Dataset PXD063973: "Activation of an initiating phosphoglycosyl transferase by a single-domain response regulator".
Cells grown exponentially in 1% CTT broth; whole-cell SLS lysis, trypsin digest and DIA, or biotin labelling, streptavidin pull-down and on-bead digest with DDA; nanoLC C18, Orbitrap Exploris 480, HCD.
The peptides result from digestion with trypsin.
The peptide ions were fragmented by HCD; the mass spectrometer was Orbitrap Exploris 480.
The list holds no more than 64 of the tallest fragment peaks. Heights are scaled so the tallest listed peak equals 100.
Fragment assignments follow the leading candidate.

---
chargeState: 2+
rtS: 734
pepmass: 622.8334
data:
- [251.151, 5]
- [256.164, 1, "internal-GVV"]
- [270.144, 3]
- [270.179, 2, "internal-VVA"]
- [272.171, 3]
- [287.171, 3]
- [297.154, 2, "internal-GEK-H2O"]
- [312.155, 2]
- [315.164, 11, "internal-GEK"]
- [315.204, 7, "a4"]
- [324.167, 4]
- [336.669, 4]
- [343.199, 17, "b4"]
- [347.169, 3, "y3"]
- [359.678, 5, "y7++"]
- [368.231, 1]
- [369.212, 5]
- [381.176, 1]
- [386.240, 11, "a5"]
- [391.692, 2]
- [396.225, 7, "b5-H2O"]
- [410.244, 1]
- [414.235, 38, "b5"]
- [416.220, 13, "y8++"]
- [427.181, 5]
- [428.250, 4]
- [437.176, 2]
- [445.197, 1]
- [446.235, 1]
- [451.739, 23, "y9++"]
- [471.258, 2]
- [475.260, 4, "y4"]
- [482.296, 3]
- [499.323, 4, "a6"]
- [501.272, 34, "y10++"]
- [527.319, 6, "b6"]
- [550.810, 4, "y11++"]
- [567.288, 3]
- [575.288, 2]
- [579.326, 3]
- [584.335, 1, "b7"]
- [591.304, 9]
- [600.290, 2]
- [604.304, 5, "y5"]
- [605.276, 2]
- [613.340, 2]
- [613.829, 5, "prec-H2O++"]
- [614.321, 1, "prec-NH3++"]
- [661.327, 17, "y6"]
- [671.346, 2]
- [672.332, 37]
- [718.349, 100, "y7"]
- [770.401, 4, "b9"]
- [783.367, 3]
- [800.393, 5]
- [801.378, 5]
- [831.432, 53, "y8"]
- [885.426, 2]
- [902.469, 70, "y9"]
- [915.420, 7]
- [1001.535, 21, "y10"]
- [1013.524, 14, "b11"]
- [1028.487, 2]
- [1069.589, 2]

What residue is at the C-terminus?
Arginine (R)

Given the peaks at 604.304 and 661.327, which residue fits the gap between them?
The distance between the peaks is 57.023, which fits the residue mass of glycine (G), 57.021.

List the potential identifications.
SGVVAIGGEKDGR - 99%

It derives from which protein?
Alanine--tRNA ligase (alaS, Q1D084), residues 819 to 831.

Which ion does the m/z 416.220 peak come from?
The peak at m/z 416.220 is the ion y8++, which here means the last 8 residues (IGGEKDGR), charge 2+.